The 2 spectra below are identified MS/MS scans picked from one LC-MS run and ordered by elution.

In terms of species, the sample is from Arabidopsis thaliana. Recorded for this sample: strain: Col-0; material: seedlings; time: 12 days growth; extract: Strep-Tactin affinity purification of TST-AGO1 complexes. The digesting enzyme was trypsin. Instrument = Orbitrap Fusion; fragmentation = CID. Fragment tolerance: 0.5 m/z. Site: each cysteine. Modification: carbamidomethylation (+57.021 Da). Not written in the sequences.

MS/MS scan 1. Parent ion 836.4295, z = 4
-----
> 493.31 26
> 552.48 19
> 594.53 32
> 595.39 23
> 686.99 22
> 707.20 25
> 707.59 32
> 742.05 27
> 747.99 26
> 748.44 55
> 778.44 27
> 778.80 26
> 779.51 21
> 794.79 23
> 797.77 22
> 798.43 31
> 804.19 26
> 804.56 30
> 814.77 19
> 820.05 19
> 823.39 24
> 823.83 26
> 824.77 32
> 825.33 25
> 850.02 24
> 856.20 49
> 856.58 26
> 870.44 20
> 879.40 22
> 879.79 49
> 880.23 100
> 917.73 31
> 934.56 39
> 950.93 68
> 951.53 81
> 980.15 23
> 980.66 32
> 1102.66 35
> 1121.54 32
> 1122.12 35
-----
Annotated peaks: {"493.31": "y5", "594.53": "y6 +T", "707.59": "y7 +I", "778.44": "y8 +A", "934.56": "y10 +GV", "1102.66": "y12 +PA", "870.44": "y18^2+", "748.44": "b6", "1121.54": "b19^2+", "747.99": "b19^3+", "879.79": "b24^3+", "950.93": "b26^3+ +IT", "980.15": "b27^3+ +S"}
Assignment: DLLYKDHNSDQKFSITTFSPAGVAITSTGTK (prob. 90%)
Cleavages seen: 9 of 30 | Precursor neutral mass: 3341.689 Da

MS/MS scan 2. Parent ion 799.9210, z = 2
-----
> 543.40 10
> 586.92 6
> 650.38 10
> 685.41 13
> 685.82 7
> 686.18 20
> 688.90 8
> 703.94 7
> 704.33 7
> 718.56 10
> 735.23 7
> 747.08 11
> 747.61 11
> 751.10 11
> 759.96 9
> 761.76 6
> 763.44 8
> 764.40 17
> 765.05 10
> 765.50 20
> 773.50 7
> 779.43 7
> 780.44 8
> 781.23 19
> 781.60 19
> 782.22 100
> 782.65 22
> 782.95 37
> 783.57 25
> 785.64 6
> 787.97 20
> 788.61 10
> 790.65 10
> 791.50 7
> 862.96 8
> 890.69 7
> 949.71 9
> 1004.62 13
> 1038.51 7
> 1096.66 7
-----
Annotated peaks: {"543.40": "y5", "949.71": "y9", "1096.66": "y10 +F", "650.38": "b5", "773.50": "y7-18", "1038.51": "b9-18"}
Assignment: [Gln->pyro-Glu]-QFLMFSATFPVTVK (prob. 90%)
Cleavages seen: 3 of 13 | Precursor neutral mass: 1597.827 Da